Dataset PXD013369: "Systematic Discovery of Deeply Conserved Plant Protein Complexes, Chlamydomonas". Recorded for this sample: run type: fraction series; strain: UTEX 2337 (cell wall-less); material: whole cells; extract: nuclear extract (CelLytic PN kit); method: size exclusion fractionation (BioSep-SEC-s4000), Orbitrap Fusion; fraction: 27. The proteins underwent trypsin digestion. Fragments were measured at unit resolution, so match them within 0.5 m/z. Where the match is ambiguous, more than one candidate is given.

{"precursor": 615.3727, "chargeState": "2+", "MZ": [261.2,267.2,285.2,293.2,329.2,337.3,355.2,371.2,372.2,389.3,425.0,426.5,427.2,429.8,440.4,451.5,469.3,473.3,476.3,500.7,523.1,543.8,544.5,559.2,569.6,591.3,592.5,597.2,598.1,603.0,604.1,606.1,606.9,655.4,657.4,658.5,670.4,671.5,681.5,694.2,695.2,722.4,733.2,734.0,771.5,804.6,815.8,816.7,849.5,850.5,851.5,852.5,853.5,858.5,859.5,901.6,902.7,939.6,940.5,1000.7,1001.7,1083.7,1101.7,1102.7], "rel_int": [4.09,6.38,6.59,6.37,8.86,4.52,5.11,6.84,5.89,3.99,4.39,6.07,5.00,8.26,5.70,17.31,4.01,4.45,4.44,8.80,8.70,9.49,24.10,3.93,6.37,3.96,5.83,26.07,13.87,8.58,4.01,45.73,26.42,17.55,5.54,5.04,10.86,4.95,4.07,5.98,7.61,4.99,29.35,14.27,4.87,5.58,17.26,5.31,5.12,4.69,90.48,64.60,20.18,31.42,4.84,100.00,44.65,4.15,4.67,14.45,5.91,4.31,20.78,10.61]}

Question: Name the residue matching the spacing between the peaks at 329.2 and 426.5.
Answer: The observed gap, 97.3, agrees with the residue mass of proline (P), 97.1.

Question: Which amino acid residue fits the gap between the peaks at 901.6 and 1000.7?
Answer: Here the gap is 99.1, a match for valine (V) with its residue mass of 99.1.

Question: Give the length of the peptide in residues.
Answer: 11 residues.

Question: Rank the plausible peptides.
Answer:
#1 KTVPFLAQAVR	99%

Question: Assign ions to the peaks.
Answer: {"y_8": 901.6, "precursor-H2O^2": 606.1, "y_8 iso1": 902.7, "y_5": 544.5, "y_10": 1101.7, "y_8^2": 451.5, "y_9": 1000.7, "y_10 iso1": 1102.7, "b_3": 329.2, "b_4": 426.5, "y_9 iso1": 1001.7, "y_7": 804.6, "y_4": 473.3, "y_10-H2O": 1083.7, "b_9-NH3": 939.6}

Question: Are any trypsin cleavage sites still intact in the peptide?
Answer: Number missed: 1, directly after K1.

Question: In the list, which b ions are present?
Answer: b3 and b4.

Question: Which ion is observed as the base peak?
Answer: You are looking at y_8 at m/z 901.6, which corresponds to the last 8 residues (PFLAQAVR), charge 1+.

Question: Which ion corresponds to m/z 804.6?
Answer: For m/z 804.6, the assignment is y_7: the last 7 residues (FLAQAVR), charge 1+.